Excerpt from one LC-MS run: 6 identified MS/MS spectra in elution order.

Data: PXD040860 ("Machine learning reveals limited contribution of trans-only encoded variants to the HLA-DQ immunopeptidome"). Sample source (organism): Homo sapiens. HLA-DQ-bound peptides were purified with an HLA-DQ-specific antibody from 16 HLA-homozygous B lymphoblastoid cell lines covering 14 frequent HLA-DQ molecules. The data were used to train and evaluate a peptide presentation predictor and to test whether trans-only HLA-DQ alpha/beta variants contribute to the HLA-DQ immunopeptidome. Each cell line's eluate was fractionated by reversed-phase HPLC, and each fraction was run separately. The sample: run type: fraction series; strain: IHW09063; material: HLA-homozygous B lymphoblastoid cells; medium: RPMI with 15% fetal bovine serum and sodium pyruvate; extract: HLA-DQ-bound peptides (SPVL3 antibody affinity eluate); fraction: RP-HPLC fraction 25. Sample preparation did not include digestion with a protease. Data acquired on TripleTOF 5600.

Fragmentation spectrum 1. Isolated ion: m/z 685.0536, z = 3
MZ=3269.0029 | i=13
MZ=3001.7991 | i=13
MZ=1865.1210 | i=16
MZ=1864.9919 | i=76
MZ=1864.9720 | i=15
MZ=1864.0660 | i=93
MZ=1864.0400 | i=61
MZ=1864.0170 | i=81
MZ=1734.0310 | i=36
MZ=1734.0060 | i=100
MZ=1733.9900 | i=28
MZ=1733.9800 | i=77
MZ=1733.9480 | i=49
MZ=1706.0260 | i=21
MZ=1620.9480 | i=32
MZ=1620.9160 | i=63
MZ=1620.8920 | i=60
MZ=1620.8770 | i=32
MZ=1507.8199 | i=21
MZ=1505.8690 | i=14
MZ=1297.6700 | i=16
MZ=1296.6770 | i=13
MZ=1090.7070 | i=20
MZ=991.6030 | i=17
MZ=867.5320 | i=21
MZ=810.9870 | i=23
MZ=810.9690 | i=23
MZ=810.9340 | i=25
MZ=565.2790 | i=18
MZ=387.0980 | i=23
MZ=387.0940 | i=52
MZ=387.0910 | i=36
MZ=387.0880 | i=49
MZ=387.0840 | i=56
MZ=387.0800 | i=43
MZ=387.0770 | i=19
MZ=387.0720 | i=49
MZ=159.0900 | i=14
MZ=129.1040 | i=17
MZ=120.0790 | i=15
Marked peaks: 991.6030 = b8, 1090.7070 = b9 +V, 1505.8690 = b13, 1620.8920 = b14 +D, 810.9690 = b14(2+), 1733.9800 = b15 +I, 1864.9919 = b16 +M, 120.0790 = imm(F), 159.0900 = imm(W)
Candidate peptides:
- IPLHFRKVVWGTADIMIG: good, 90%
Modifications: none
Share of listed intensity explained: 22%
Cleavages seen: 6 of 17
Order taken from the database: I1-V8, W10-A13, I17-G18

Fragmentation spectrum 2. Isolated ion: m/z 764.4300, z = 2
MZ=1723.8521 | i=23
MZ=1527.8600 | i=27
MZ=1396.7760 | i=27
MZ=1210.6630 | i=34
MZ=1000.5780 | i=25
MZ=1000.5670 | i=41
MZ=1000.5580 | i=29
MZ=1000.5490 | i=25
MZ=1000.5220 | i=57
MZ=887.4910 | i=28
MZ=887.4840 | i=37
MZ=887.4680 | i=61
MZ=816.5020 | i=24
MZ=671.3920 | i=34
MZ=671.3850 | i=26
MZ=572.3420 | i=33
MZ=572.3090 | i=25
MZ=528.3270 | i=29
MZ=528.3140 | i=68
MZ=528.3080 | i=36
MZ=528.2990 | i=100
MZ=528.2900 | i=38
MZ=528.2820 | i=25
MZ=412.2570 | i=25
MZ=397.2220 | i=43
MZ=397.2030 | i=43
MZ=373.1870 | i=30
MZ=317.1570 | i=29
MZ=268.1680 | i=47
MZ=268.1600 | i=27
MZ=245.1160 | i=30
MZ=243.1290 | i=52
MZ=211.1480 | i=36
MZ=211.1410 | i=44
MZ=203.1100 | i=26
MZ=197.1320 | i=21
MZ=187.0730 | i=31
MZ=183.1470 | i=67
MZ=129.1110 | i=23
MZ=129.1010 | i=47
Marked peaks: 528.2990 = y5, 317.1570 = b3 +MKG, 572.3090 = b6 +IAA, 671.3920 = b7 +V, 887.4680 = b9 +TD, 1000.5490 = b10 +I, 1210.6630 = b12 +PL, 1396.7760 = b14 +GE, 243.1290 = y2-H2O, 268.1680 = internal-PLG, 397.2030 = internal-PLGE
Candidate peptides:
- MKGIAAVTDIPLGEI: firm, 99%
Modifications: none
Share of listed intensity explained: 32%
Cleavages seen: 7 of 14
Order taken from the database: M1-G3, I4-A6, T8-D9, P11-L12, G13-E14

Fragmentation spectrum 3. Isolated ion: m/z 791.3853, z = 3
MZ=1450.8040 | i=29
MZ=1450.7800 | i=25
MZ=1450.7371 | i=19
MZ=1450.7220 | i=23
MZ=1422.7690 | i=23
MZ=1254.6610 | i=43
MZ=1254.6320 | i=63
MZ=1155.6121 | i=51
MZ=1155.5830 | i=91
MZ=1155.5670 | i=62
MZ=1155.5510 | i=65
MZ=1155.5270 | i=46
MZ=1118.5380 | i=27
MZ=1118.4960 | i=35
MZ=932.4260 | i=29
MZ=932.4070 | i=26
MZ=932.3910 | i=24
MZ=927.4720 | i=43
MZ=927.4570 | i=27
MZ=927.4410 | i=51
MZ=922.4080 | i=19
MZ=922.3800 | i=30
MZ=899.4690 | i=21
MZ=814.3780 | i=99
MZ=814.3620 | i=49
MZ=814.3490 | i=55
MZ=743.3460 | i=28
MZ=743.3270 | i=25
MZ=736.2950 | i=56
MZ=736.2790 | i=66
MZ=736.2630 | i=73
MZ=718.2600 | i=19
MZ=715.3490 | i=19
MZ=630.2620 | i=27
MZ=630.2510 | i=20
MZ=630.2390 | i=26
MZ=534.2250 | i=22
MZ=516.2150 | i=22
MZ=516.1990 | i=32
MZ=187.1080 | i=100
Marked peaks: 187.1080 = y2 +PA, 922.3800 = y9, 1118.4960 = y11 +PV, 516.1990 = b4, 630.2510 = b5 +N, 743.3270 = b6 +I, 814.3620 = b7 +A, 927.4570 = b8 +I, 1155.5670 = b10 +ID, 1254.6320 = b11 +V, 1450.7371 = b13 +PV, 899.4690 = a8, 1422.7690 = a13, 534.2250 = internal-PSFSD
Candidate peptides:
- REDDNIAIIDVPVPSFSDSDPA: good, 90%
Modifications: none
Share of listed intensity explained: 33%
Cleavages seen: 9 of 21
Order taken from the database: R1-D4, I9-D10, P12-V13, P14-D20, P21-A22

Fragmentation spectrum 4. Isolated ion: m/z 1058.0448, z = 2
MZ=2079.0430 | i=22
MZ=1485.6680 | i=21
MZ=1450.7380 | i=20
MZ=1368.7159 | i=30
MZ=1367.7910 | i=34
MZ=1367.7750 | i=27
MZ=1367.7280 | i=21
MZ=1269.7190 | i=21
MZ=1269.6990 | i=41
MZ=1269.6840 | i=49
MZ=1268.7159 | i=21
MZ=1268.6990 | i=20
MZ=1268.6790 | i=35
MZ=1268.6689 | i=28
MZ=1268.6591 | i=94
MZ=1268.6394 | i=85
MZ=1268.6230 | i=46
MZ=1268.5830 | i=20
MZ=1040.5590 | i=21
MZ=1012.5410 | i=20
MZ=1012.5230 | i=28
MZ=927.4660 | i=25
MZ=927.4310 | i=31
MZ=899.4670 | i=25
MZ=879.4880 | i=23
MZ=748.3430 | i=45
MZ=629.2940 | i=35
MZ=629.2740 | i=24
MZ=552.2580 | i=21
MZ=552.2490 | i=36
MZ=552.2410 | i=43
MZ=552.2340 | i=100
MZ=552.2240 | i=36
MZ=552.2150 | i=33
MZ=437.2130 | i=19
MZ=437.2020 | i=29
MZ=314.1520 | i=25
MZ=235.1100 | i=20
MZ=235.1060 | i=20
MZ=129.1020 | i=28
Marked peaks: 552.2340 = y5, 748.3430 = y7 +PV, 629.2940 = b5, 927.4660 = b8 +NIA, 1040.5590 = b9 +I, 1268.6394 = b11 +ID, 1367.7280 = b12 +V, 899.4670 = a8, 1012.5410 = a9, 1368.7159 = b12+i
Candidate peptides:
- IREDDNIAIIDVPVPSFSD: good, 90%
Modifications: none
Share of listed intensity explained: 31%
Cleavages seen: 6 of 18
Order taken from the database: I1-D5, N6-A8, I10-D11, P13-V14, P15-D19

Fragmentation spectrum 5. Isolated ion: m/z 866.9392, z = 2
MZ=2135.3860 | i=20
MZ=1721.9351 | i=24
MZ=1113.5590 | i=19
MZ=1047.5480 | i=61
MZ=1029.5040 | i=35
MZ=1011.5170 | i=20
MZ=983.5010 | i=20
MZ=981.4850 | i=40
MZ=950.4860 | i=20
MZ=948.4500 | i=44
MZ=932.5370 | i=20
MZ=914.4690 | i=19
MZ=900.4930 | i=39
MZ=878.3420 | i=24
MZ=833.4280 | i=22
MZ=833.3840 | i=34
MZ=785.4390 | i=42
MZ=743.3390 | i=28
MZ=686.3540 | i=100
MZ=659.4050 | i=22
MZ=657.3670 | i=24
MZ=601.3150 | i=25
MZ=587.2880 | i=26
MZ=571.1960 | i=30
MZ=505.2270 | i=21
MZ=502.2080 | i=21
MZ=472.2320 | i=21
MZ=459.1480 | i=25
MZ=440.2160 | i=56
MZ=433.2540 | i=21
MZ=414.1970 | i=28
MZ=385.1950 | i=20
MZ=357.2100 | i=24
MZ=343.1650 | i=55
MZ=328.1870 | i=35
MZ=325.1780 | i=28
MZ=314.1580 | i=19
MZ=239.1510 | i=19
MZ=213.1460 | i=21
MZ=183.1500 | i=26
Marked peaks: 833.3840 = y7, 948.4500 = y8 +D, 357.2100 = b3 +DKL, 472.2320 = b4 +D, 686.3540 = b6 +TL, 785.4390 = b7 +V, 900.4930 = b8 +D, 1047.5480 = b9 +F, 1029.5040 = b9-H2O, 328.1870 = internal-LVD, 343.1650 = internal-IND, 440.2160 = internal-PIND
Candidate peptides:
- DKLDTLVDFPINDLD: good, 90%
Modifications: none
Share of listed intensity explained: 46%
Cleavages seen: 6 of 14
Order taken from the database: D1-L3, T5-L6, P10-D15

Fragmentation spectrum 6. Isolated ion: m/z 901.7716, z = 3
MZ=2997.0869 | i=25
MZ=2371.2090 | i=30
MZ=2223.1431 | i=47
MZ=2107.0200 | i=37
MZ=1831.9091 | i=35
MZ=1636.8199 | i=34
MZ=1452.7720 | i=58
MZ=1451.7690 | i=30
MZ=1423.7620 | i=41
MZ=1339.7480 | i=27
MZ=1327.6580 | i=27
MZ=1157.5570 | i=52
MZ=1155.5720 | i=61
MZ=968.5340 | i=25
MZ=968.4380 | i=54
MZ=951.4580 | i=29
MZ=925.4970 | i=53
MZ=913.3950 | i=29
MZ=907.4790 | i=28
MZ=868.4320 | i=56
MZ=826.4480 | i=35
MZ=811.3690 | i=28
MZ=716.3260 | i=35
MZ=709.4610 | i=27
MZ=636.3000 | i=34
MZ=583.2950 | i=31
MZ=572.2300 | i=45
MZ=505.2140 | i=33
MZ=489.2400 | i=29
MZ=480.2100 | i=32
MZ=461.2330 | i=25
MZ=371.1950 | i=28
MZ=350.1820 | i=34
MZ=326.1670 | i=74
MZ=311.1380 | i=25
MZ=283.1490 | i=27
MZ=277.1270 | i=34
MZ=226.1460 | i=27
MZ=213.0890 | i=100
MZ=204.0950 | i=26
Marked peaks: 204.0950 = y2 +NA, 480.2100 = y4 +FE, 968.4380 = y8, 213.0890 = b2 +DP, 583.2950 = b5 +KEL, 826.4480 = b7 +DK, 925.4970 = b8 +V, 1636.8199 = b14, 868.4320 = b15(2+) +V, 2371.2090 = b20, 283.1490 = b5-H2O(2+), 907.4790 = b8-H2O, 326.1670 = internal-PDL, 489.2400 = internal-PDLY, 636.3000 = internal-PDLYF
Candidate peptides:
- DPKELDKVFNDYTAVPDLYFENA: good, 90%
Modifications: none
Share of listed intensity explained: 43%
Cleavages seen: 9 of 22
Order taken from the database: D1-P2, K3-L5, D6-K7, F9-A14, P16-Y19, N22-A23